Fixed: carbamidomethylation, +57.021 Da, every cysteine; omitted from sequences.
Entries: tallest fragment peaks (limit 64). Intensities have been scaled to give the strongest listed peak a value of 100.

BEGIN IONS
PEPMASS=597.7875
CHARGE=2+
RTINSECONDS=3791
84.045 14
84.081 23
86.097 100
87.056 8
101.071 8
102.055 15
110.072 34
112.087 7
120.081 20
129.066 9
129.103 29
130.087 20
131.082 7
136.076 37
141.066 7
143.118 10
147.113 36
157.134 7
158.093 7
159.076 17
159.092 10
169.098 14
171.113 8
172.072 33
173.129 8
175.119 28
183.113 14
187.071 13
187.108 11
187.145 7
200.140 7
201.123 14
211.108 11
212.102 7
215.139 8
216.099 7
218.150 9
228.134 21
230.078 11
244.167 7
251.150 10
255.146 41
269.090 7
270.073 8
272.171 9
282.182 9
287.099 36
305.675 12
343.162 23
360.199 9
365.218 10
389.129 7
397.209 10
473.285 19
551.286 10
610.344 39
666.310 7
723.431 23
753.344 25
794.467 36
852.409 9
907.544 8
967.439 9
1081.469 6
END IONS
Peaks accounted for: [(147.113, "y1"), (218.150, "y2"), (365.218, "y3"), (551.286, "y5"), (666.310, "y6"), (753.344, "y7"), (852.409, "y8"), (967.439, "y9"), (228.134, "b2"), (343.162, "b3"), (129.103, "y1-H2O"), (130.087, "y1-NH3"), (201.123, "y2-NH3"), (211.108, "b2-NH3"), (200.140, "a2"), (389.129, "internal SDAD"), (84.081, "immonium K-NH3"), (86.097, "immonium L/I"), (87.056, "immonium N"), (120.081, "immonium F")]
Top candidate: LNDVSDADFAK (prob. 0.99)
PTMs: none | Calculated mass: 1193.5564 Da | Precursor mass error: +3.4 ppm | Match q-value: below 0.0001 | Protein match: Ubiquitin carboxyl-terminal hydrolase 7 (math-33, Q7JKC3) | Location: 1063-1073 | Neutral mass: 1193.560 Da | Order not fixed by the main ion series: L1-N2, A7-D8
Probably mixed in: NGDIALHLNAR (2+, m/z 597.32): b2 172.072, y1 175.119, b3 287.099, y3 360.199, y4 473.285, y5 610.344, y6 723.431, y7 794.467, y8 907.544

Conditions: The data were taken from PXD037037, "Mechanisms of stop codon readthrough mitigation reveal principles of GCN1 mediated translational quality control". Species in the dataset: Caenorhabditis elegans and Homo sapiens. Protein digestion was performed with trypsin. Which instrument and fragmentation? Q Exactive HF and HCD.